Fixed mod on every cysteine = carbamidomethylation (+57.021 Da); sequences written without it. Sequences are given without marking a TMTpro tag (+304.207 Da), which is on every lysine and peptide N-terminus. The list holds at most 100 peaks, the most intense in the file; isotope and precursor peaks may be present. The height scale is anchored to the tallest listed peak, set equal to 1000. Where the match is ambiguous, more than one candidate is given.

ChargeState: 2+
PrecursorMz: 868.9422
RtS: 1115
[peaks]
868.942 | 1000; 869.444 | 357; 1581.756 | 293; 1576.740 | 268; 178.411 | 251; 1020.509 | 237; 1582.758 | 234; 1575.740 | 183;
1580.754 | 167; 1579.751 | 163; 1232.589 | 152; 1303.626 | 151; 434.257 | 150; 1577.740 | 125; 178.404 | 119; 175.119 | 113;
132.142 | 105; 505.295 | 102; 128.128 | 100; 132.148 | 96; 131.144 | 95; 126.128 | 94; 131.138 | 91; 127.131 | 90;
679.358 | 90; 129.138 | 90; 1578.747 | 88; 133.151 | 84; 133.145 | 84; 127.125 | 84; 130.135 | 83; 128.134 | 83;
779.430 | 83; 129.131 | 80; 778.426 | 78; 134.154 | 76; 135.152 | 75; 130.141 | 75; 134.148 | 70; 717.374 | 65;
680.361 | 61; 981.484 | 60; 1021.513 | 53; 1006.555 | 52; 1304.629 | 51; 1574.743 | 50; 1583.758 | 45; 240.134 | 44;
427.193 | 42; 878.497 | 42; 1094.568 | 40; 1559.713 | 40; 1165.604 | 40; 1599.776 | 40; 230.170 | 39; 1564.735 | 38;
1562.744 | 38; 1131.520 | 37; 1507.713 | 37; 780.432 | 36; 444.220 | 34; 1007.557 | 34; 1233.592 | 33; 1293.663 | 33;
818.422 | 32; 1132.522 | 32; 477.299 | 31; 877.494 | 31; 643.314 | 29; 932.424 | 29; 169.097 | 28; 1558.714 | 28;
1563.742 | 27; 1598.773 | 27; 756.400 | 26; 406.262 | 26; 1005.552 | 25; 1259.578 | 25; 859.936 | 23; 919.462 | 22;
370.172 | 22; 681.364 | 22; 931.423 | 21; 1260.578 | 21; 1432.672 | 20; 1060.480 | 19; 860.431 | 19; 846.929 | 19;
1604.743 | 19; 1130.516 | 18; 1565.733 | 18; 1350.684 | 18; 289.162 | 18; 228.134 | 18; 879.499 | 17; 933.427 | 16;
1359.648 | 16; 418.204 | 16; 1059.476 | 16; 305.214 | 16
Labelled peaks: 175.119 y1 +R, 444.220 y4 +GPD, 643.314 y6 +AQ, 756.400 y7 +L, 919.462 y8 +Y, 1020.509 y9 +T, 1232.589 y11 +PD, 1303.626 y12 +A, 434.257 b1 +E, 505.295 b2 +A, 717.374 b4 +PD, 818.422 b5 +T, 981.484 b6 +Y, 1094.568 b7 +L, 1165.604 b8 +A, 1293.663 b9 +Q, 1350.684 b10 +G, 370.172 y3-NH3, 427.193 y4-NH3, 406.262 a1, 477.299 a2, 859.936 parent-H2O++, 868.942 parent++, 305.214 tag ion, 126.128 tag reporter, 127.125 tag reporter, 127.131 tag reporter, 128.128 tag reporter, 128.134 tag reporter, 129.131 tag reporter, 129.138 tag reporter, 130.135 tag reporter, 130.141 tag reporter, 131.138 tag reporter, 131.144 tag reporter, 132.142 tag reporter, 132.148 tag reporter, 133.145 tag reporter, 133.151 tag reporter, 134.148 tag reporter, 134.154 tag reporter, 135.152 tag reporter, 860.431 parent-H2O++ M+1, 869.444 parent++ M+1, 1021.513 y9 M+1, 1233.592 y11 M+1, 1304.629 y12 M+1
Sequence: EAPDTYLAQGPDR, 0.99
Modifications: only the fixed ones; Chemical formula: C69[13C]7H118N18[15N]2O26; Theoretical neutral mass: 1735.8702 Da; Error: -0.2 ppm; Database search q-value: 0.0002; Source protein: NF-kappa-B inhibitor beta (NFKBIB, Q15653); Location: 156-168; Stretches of unproven order: P3-D4, P11-D12
Another precursor seems to contribute: TASDVVQPAAVQAQGQVNDENR, 3+, precursor 867.78. Ions: 289.162 y2, 418.204 y3, 679.358 b4, 778.426 b5, 877.494 b6, 931.423 y8, 1005.552 b7, 1059.476 y9, 1130.516 y10

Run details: The sample was obtained from Homo sapiens. Conditions of this sample: strain: HCT116; material: cell lysate; extract: soluble fraction after 48-58 °C heat gradient; multiplexed treatments: water control, O-acetyl-ADP-ribose, ADP-ribose, nicotinamide, NAD, AMP (1 mM each). The digest was prepared with trypsin. Fragmentation was carried out by HCD, with Orbitrap Fusion Lumos as the instrument.